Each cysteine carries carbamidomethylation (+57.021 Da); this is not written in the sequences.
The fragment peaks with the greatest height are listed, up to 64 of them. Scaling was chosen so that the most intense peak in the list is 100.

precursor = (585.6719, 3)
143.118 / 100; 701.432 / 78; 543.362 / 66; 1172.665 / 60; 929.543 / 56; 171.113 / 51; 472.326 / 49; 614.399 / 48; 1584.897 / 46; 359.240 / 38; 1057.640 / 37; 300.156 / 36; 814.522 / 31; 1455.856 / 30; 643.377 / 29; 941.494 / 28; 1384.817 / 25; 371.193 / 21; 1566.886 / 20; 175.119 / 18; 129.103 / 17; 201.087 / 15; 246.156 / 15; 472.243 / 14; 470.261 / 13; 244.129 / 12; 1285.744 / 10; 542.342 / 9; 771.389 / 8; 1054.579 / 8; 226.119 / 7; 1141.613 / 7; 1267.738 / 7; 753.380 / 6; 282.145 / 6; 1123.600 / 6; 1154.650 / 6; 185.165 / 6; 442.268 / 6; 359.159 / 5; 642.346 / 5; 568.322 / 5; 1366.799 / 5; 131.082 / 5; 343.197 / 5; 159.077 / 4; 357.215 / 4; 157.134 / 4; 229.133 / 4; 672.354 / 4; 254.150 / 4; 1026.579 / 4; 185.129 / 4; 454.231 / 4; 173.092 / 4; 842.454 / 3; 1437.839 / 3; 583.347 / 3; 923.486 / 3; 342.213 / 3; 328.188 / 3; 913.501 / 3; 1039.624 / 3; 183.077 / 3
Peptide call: GIEAVIDKDLSAALLAR
Match confidence: high, 99%
Could also be: nothing close
Mods: none | Molecular formula: C77H135N21O25 | Calculated mass: 1753.9938 Da | Explained intensity: 93% | Bonds covered: 15 of 16 | Residues whose order the peaks leave open: G1-I2
Fragment ions: int SA-CO = 131.08; a2 = 143.12; int AL-CO = 157.13; int SA = 159.08; b2 = 171.11; int EA-CO = 173.09; y1 = 175.12; int EA-H2O = 183.08; int AL = 185.13; int EA = 201.09; int DK = 244.13; y2 = 246.16; b3-H2O = 282.15; b3 = 300.16; int VID = 328.19; y3-NH3 = 342.21; a4 = 343.20; int IDK = 357.22; int DKD = 359.16; y3 = 359.24; b4 = 371.19; a5 = 442.27; b5 = 470.26; int IDKD = 472.24; y4 = 472.33; y5 = 543.36; b6 = 583.35; y6 = 614.40; b13++ = 642.35; y12++ = 643.38; y7 = 701.43; y8 = 814.52; a9 = 913.50; b9-H2O = 923.49; y9 = 929.54; b9 = 941.49; a10 = 1026.58; y10-H2O = 1039.62; b10 = 1054.58; y10 = 1057.64; b11-H2O = 1123.60; b11 = 1141.61; y11-H2O = 1154.65; y11 = 1172.67; y12-H2O = 1267.74; y12 = 1285.74; y13-H2O = 1366.80; y13 = 1384.82; y14-H2O = 1437.84; y14 = 1455.86; y15-H2O = 1566.89; y15 = 1584.90

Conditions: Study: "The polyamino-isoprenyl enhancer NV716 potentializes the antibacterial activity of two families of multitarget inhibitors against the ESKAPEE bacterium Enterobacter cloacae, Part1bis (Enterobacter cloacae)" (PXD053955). Biological source: Enterobacter cloacae. Sample conditions: strain: ATCC 23355; material: cell lysate; extract: streptavidin enrichment of click-labelled proteins. The digestion used trypsin. MS used: Q Exactive Plus. Peaks come from MaxQuant's processed lists, in which most multiply charged fragments are given as 1+.